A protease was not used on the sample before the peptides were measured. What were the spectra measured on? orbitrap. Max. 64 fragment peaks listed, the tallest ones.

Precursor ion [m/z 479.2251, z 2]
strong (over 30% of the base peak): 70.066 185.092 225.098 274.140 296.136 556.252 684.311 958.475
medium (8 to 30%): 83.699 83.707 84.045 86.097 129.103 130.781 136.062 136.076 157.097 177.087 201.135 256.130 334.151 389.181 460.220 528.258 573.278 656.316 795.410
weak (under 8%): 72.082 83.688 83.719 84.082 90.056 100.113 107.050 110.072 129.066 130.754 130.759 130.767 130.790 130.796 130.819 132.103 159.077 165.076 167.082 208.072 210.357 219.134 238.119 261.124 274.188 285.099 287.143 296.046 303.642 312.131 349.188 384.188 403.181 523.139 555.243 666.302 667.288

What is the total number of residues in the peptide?
It has 9 residues.

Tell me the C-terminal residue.
Alanine, written A.

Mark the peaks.
70.066 = P immonium, 84.045 = Q-NH3 immonium, 90.056 = y1, 110.072 = H immonium, 136.076 = Y immonium, 157.097 = int. PS-CO, 159.077 = y2-H2O, 167.082 = int. PS-H2O, 177.087 = y2, 185.092 = int. PS, 225.098 = b2, 256.130 = y3-H2O, 261.124 = int. PY, 274.140 = y3, 296.136 = b3, 384.188 = y4-H2O, 389.181 = int. PYQ, 460.220 = int. APYQ, 528.258 = a5, 556.252 = b5, 656.316 = a6, 666.302 = b6-H2O, 667.288 = b6-NH3, 684.311 = b6

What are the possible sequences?
SHAPYQPSA 0.99

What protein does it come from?
Protein transport protein Sec24D (SEC24D, O94855), residues 96 to 104.